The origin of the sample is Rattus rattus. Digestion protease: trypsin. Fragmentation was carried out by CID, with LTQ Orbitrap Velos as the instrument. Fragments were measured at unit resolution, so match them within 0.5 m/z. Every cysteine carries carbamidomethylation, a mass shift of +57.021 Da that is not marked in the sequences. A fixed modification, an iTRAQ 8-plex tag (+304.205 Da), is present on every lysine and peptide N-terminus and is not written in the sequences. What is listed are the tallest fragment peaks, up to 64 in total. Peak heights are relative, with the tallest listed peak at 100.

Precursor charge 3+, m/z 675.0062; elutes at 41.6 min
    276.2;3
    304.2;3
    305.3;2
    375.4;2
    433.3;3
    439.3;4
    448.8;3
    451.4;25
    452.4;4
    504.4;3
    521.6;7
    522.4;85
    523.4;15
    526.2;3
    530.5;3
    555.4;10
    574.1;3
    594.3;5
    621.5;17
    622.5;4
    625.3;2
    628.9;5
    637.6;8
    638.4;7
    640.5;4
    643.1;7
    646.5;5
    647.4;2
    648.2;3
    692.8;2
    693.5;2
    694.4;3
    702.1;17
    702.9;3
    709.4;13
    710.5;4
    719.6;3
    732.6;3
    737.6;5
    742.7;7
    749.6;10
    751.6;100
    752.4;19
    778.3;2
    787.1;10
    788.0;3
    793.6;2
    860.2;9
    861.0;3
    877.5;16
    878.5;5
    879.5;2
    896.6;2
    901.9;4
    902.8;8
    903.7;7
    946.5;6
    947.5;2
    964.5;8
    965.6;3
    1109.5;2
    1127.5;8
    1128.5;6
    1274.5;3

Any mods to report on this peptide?
Yes. Mods: oxidation on M8.

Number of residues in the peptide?
A total of 12 residues.

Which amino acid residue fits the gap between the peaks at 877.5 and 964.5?
The match is serine (S): gap 87.0, residue mass 87.0.

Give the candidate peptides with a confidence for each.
{"CEDPASYM[Oxidation]QVAK": "99%"}

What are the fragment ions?
y5(2+) 448.8
y1 451.4
y1 isotope 452.4
y2 522.4
y2 isotope 523.4
y6(2+) 530.5
b7-H2O(2+) 555.4
b2 594.3
y3 621.5
y3 isotope 622.5
b8-H2O(2+) 628.9
b9(2+) 702.1
b3 709.4
b3 isotope 710.5
y4 749.6
b10(2+) 751.6
b11(2+) 787.1
b5 877.5
b5 isotope 878.5
y5 896.6
b6-H2O 946.5
b6-H2O isotope 947.5
b6 964.5
b6 isotope 965.6
b7-H2O 1109.5
b7 1127.5
b7 isotope 1128.5
b8 1274.5